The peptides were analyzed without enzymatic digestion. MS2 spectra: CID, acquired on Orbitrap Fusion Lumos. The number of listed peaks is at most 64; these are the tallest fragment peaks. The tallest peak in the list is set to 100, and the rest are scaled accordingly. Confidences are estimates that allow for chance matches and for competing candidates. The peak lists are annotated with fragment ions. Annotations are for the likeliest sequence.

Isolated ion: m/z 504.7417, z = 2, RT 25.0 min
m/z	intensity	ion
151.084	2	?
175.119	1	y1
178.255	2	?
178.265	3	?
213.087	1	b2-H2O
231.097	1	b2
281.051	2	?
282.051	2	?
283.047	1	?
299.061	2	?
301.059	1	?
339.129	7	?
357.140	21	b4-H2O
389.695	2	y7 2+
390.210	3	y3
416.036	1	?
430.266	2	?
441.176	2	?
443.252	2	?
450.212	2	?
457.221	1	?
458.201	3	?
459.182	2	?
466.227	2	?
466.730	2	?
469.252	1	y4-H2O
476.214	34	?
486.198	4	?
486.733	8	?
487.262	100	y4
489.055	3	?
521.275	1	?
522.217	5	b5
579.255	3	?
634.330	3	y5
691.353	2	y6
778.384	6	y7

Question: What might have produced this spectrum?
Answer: ETSGFPSQR (99%)

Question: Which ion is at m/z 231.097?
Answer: m/z: 231.097 | Ion: b2 | Description: the first 2 residues (ET), charge 1+